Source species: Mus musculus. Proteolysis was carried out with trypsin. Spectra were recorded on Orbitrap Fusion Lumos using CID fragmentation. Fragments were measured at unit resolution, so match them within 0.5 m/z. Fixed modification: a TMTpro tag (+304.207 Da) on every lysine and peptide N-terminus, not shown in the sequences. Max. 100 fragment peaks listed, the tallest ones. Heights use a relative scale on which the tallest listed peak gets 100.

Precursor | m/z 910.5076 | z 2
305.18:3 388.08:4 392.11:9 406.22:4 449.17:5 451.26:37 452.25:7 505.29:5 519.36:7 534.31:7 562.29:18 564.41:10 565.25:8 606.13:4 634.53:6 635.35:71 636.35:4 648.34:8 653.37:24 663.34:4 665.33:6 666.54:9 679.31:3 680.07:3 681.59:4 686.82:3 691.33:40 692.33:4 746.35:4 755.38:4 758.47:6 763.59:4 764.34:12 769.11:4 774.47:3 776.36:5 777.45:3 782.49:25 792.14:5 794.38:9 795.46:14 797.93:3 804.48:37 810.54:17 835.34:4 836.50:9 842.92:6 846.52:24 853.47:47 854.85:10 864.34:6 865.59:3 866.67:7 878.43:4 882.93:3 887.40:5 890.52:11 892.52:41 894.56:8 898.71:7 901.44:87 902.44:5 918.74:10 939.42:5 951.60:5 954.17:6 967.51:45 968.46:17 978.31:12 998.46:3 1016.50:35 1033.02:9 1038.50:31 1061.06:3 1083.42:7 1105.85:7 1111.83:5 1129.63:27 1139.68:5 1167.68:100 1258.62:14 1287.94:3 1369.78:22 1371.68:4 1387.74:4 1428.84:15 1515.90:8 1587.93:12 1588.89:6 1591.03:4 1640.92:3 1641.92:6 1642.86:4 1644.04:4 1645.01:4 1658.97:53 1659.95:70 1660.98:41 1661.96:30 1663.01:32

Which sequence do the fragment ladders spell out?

In neutral form, the 2+ precursor at m/z 910.5076 has a mass of 1819.001 Da.

y ladder, read from the C-terminal end, beginning with water plus a proton (19.018):
y1 451.26: +432.24 = K(+304.21)
y? 653.37: +202.11 = possibly A + M, or C + V, or D + S, or T + T
y? 782.49: +129.12 = E
y? 853.47: +70.98 = A
y? 1016.50: +163.03 = Y
y? 1129.63: +113.13 = L/I
y? 1258.62: +128.99 = E
y? 1371.68: +113.06 = L/I
y? 1428.84: +57.16 = G
Going from the last y ion to the whole peptide (MH+): 391.17 = S with the terminal +304.21

b series, read from the N-terminus, beginning at a proton (1.007):
b1 392.11: +391.10 = S with the terminal +304.21
b2 449.17: +57.06 = G
b3 562.29: +113.12 = L/I
b4 691.33: +129.04 = E
b5 804.48: +113.15 = L/I
b6 967.51: +163.03 = Y
b7 1038.50: +70.99 = A
b8 1167.68: +129.18 = E
b? 1369.78: +202.10 = possibly A + M, or C + V, or D + S, or T + T
Final b -> MH+ less water: 432.22 = K(+304.21)

These steps get as far as SGLELYAE{202.10}K, leaving the gaps open. L stands for leucine or isoleucine, which have the same mass.

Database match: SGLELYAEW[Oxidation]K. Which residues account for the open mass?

- W[Oxidation]: calculated 202.074, observed 202.10
Its calculated mass is 1819.001 Da, and the precursor gives 1819.001.

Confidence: fairly confident, 90%
Ion assignments: {"451.26": "y1 +K", "653.37": "y2 +W[Oxidation]", "782.49": "y3 +E", "853.47": "y4 +A", "1016.50": "y5 +Y", "1129.63": "y6 +L", "1258.62": "y7 +E", "1371.68": "y8 +L", "1428.84": "y9 +G", "392.11": "b1 +S", "449.17": "b2 +G", "562.29": "b3 +L", "691.33": "b4 +E", "804.48": "b5 +L", "967.51": "b6 +Y", "1038.50": "b7 +A", "1167.68": "b8 +E", "1369.78": "b9 +W[Oxidation]", "635.35": "y2-H2O", "764.34": "y3-H2O", "836.50": "y4-NH3", "998.46": "y5-H2O", "534.31": "a3", "663.34": "a4", "901.44": "precursor-H2O 2+", "452.25": "y1 iso1", "692.33": "b4 iso1", "968.46": "b6 iso1"}